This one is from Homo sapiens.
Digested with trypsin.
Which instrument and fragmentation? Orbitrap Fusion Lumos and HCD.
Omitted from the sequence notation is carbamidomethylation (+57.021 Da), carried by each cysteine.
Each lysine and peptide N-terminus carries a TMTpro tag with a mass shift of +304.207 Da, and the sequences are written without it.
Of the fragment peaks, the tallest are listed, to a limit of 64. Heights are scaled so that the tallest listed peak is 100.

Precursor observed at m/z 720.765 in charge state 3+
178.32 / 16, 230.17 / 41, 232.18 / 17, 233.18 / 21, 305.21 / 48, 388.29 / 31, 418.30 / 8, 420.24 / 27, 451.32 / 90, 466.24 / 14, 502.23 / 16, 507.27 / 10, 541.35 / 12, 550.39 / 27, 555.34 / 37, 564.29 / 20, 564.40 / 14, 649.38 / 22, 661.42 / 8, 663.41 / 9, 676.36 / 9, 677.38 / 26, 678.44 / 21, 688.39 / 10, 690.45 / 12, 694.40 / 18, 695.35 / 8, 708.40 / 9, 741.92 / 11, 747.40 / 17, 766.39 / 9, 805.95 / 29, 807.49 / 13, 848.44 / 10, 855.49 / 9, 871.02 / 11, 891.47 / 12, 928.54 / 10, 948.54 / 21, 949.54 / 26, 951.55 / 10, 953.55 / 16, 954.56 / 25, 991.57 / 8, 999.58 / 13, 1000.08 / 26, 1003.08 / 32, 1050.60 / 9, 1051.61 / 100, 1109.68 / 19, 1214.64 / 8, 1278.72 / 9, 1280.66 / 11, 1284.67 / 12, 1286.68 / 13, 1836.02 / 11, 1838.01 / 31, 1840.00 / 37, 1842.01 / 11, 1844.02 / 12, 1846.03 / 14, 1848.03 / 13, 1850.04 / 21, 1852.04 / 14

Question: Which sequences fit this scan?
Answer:
- DSGLKPFEQVK 99%

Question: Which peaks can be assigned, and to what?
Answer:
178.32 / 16 [?], 230.17 / 41 [?], 232.18 / 17 [?], 233.18 / 21 [?], 305.21 / 48 [intact tag], 388.29 / 31 [?], 418.30 / 8 [?], 420.24 / 27 [b1], 451.32 / 90 [y1], 466.24 / 14 [?], 502.23 / 16 [int(PFEQ)], 507.27 / 10 [b2], 541.35 / 12 [?], 550.39 / 27 [y2], 555.34 / 37 [b5^2], 564.29 / 20 [b3], 564.40 / 14 [?], 649.38 / 22 [a4], 661.42 / 8 [y3-NH3], 663.41 / 9 [?], 676.36 / 9 [?], 677.38 / 26 [b4], 678.44 / 21 [y3], 688.39 / 10 [?], 690.45 / 12 [int(SGLK)], 694.40 / 18 [?], 695.35 / 8 [?], 708.40 / 9 [?], 741.92 / 11 [b8^2], 747.40 / 17 [?], 766.39 / 9 [?], 805.95 / 29 [b9^2], 807.49 / 13 [y4], 848.44 / 10 [?], 855.49 / 9 [b10^2], 871.02 / 11 [y10^2], 891.47 / 12 [?], 928.54 / 10 [?], 948.54 / 21 [?], 949.54 / 26 [?], 951.55 / 10 [?], 953.55 / 16 [?], 954.56 / 25 [y5], 991.57 / 8 [?], 999.58 / 13 [?], 1000.08 / 26 [?], 1003.08 / 32 [?], 1050.60 / 9 [?], 1051.61 / 100 [y6], 1109.68 / 19 [b5], 1214.64 / 8 [?], 1278.72 / 9 [?], 1280.66 / 11 [?], 1284.67 / 12 [?], 1286.68 / 13 [?], 1836.02 / 11 [?], 1838.01 / 31 [?], 1840.00 / 37 [?], 1842.01 / 11 [?], 1844.02 / 12 [?], 1846.03 / 14 [?], 1848.03 / 13 [?], 1850.04 / 21 [?], 1852.04 / 14 [?]

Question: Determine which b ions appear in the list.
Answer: b1, b2, b3, b4, b5, b8, b9 and b10.

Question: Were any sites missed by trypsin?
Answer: It has none.